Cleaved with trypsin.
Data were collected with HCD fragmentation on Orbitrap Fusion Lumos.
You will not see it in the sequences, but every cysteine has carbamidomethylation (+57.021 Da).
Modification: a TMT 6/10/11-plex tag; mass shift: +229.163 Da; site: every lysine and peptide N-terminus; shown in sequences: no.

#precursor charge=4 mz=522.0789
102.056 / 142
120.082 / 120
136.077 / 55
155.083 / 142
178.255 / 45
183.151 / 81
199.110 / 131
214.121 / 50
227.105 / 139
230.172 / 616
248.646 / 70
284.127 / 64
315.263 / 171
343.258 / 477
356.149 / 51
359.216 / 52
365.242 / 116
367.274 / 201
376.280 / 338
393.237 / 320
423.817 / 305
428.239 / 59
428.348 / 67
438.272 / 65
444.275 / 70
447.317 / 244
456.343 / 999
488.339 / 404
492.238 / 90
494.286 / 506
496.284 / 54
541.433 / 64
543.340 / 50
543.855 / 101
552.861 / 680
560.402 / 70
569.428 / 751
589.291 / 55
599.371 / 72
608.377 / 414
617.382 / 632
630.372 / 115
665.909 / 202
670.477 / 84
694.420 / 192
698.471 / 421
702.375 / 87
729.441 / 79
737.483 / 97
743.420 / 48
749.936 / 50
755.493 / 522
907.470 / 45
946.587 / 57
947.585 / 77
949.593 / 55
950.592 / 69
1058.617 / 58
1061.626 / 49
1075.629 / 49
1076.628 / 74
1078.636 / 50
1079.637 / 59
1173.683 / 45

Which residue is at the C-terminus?
Lysine, i.e. K.

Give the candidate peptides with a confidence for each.
1. ILLEGPEEELKK | 99%

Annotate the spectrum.
y1 at 376.280, y2++ at 367.274, y3++ at 423.817, y4++ at 488.339, y5++ at 552.861, y6++ at 617.382, y7++ at 665.909, y7+++ at 444.275, y8++ at 694.420, b1 at 343.258, b2 at 456.343, b3 at 569.428, b4 at 698.471, b5 at 755.493, y5-H2O++ at 543.855, y6-H2O++ at 608.377, y9-H2O++ at 749.936, b5-H2O at 737.483, a1 at 315.263, a2 at 428.348, a3 at 541.433, a4 at 670.477, internal GP at 155.083, internal PE-CO at 199.110, internal PE at 227.105, internal EGP at 284.127, internal PEE at 356.149, internal EELK at 729.441, imm. E at 102.056, cleaved tag at 230.172